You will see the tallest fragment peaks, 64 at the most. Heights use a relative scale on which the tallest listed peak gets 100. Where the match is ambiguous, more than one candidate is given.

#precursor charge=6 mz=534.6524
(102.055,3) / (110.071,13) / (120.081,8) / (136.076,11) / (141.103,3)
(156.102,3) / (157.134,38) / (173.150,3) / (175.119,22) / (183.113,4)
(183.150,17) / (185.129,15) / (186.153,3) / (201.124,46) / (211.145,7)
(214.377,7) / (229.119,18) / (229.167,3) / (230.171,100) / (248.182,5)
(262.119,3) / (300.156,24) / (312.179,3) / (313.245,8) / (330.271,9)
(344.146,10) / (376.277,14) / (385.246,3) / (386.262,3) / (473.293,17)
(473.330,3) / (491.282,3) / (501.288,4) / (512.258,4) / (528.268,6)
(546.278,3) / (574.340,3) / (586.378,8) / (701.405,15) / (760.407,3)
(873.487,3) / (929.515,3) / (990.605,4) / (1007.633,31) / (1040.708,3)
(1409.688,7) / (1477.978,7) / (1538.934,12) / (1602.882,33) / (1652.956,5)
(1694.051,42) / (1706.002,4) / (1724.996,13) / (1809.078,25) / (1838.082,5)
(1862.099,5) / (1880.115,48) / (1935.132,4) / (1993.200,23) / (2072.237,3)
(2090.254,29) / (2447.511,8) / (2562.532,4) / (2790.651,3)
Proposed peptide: ALDIDLDK(tmt)PLADSEK(tmt)LPIQK(tmt)HR (99%)
Chemical formula: C135[13C]12H247N34[15N]3O41
Precursor error: +0.4 ppm
Explained intensity: 75%
Bonds covered: 15 of 21
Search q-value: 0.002
Order not fixed by the main ion series: A1-L2, S13-E14, K15-L16, P17-K20
Fragment annotation: 102.055 -> Imm-E, 110.071 -> Imm-H, 157.134 -> a2, 175.119 -> y1, 183.150 -> int PL-CO, 185.129 -> b2, 201.124 -> int LD-CO, 211.145 -> int PL, 229.119 -> int LD, 230.171 -> tag ion, 300.156 -> b3, 312.179 -> y2, 344.146 -> int DID, 473.293 -> int DK(tmt), 528.268 -> b5, 574.340 -> int SEK(tmt), 586.378 -> int LDK(tmt), 701.405 -> int DLDK(tmt), 990.605 -> y6-NH3, 1007.633 -> y6, 1477.978 -> y8, 1694.051 -> y10, 1809.078 -> y11, 1862.099 -> y12-H2O, 1880.115 -> y12, 1993.200 -> y13, 2072.237 -> y14-H2O, 2090.254 -> y14, 2447.511 -> y15, 2562.532 -> y16, 2790.651 -> y18

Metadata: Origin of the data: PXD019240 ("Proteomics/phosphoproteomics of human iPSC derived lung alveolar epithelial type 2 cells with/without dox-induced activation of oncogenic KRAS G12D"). Species of origin: Homo sapiens. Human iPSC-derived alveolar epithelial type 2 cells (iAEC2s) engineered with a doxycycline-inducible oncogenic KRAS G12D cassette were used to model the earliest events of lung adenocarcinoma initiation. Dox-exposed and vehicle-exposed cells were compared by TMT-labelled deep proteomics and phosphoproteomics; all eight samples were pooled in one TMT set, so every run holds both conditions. Recorded for this sample: strain: iPSC line with NKX2-1 GFP and SFTPC tdTomato reporters; material: iPSC-derived alveolar epithelial type 2 cells; genotype: doxycycline-inducible KRAS G12D in AAVS1; extract: whole proteome; tmt mix: doxycycline vs vehicle. Proteolysis: trypsin. Spectra were acquired on Q Exactive HF-X. Where isotope peaks gave a fragment's charge, it was converted to its singly charged m/z.